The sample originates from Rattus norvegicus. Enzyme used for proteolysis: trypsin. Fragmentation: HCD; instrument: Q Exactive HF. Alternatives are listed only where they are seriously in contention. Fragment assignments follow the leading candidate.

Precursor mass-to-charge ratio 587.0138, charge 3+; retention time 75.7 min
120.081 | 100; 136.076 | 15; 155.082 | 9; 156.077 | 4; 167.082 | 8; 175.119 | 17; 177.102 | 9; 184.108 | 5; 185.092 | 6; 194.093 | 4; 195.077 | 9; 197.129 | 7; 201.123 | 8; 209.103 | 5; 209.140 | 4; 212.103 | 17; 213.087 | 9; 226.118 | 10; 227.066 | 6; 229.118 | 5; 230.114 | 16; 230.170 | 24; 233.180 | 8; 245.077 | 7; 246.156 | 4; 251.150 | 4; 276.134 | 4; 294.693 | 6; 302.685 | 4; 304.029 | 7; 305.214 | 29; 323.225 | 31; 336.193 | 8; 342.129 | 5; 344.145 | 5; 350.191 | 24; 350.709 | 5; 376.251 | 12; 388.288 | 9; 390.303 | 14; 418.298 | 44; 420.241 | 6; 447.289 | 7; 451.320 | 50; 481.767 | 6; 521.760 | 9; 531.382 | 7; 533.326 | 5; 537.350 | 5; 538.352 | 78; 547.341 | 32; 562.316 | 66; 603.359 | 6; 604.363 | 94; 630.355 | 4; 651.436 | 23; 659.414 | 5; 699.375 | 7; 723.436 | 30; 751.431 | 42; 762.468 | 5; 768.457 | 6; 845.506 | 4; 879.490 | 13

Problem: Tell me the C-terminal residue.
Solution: Lysine, K.

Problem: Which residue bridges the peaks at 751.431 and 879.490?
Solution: A difference of 128.059 is observed; it matches glutamine (Q), residue mass 128.059.

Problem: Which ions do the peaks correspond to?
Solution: 451.32 [y1 +K[+304.2071]] | 538.35 [y2 +S] | 651.44 [y3 +I] | 418.30 [b1 +[+304.2071]-L] | 547.34 [b2 +E] | 604.36 [b3 +G] | 751.43 [b4 +F] | 879.49 [b5 +Q] | 762.47 [y4-17] | 390.30 [a1] | 723.44 [a4] | 201.12 [IS internal] | 212.10 [QT-18 internal] | 230.11 [QT internal] | 276.13 [FQ internal] | 120.08 [F immonium] | 305.21 [whole tag]

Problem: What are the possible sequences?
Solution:
#1 [+304.2071]-LEGFQTQISK[+304.2071]	99%

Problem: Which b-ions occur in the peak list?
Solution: b1, b2, b3, b4 and b5.

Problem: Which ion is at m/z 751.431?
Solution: It is b4 at m/z 751.431: the first 4 residues (LEGF), charge 1+.

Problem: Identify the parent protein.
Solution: Proteasome activator complex subunit 1 (Psme1, Q63797), residues 167 to 176 (other genes whose proteins hold it: 2).

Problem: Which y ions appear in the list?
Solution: y1, y2 and y3.